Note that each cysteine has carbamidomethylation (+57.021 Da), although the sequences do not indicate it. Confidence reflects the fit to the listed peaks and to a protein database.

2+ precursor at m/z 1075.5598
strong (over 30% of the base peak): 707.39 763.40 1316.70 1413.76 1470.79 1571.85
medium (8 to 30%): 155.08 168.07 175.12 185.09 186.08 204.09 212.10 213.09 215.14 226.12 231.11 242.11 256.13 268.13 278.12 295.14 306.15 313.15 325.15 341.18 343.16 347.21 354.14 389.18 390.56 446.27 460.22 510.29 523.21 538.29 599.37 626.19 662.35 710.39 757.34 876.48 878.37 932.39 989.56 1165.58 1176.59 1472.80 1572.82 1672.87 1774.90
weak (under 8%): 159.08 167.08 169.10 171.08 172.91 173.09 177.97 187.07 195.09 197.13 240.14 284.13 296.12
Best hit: ASAFTTTGPPTELITSEVTAR 99%
PTMs: none
Elemental formula: C93H152N24O34
Precursor error: +6.9 ppm
Share of listed intensity explained: 53%
Backbone bonds with an ion: 13 of 20
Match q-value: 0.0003
From protein: Collagen alpha-1(XIV) chain (COL14A1, A0A286XTG1)
Protein positions: 348-368
Precursor neutral mass: 2149.105 Da
Residues the ladder does not order: A1-S2, A3-T5, P10-E12, S16-E17, T19-A20
What each peak is:
internal GP: 155.08
b2: 159.08
internal TA: 173.09
y1: 175.12
internal IT-H2O: 197.13
b3-H2O: 212.10
internal IT: 215.14
internal TGP: 256.13
y3: 347.21
y4: 446.27
b5-H2O: 460.22
internal PPTEL: 538.29
y6: 662.35
y13^2: 707.39
y7: 763.40
y8: 876.48
y9: 989.56
y12: 1316.70
y13: 1413.76
y14: 1470.79
y15: 1571.85
y16: 1672.87

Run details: Species listed for the study: Rattus norvegicus and Cavia porcellus. Sample conditions: run type: fraction series; material: cochlea (whole tissue); health: healthy; extract: SDS-PAGE in-gel trypsin digest; fraction: gel slice 2. The sample was digested using trypsin. Spectra were acquired by HCD fragmentation; the instrument was Q Exactive.